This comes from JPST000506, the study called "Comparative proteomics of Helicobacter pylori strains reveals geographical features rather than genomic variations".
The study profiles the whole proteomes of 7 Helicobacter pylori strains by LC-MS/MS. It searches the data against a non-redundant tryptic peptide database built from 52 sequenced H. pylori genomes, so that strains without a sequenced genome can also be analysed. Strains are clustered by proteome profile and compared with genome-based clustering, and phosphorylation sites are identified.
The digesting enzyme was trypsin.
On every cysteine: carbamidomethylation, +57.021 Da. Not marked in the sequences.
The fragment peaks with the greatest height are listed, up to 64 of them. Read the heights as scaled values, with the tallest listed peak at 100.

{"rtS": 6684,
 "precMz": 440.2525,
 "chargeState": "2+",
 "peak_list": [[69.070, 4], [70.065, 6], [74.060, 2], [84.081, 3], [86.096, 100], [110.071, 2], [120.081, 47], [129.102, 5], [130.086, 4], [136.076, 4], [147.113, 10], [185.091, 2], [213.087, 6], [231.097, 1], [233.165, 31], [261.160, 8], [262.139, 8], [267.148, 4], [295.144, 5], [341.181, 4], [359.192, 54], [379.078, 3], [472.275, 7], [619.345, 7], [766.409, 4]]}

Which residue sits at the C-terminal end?
It is lysine (K).

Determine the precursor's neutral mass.
By the relation M = (m/z − 1.00728) × 2, M is 878.490 Da.

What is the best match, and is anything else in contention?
{"IFFLPDK": 0.99}

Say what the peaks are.
86.096: immonium L/I, 359.192: y3, 120.081: immonium F, 233.165: a2, 147.113: y1, 262.139: y2, 261.160: b2, 619.345: y5, 472.275: y4, 70.065: immonium P, 213.087: internal PD, 129.102: y1-H2O, 295.144: internal FF, 267.148: internal FF-CO, 341.181: y3-H2O, 766.409: y6, 130.086: y1-NH3, 84.081: immonium K-NH3, 185.091: internal PD-CO

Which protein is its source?
Quinolinate synthase (nadA, O25910, Helicobacter pylori), residues 155 to 161.

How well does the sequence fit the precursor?
m/z (calc) = 440.2524; error = +0.3 ppm.

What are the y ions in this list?
y1, y2, y3, y4, y5 and y6.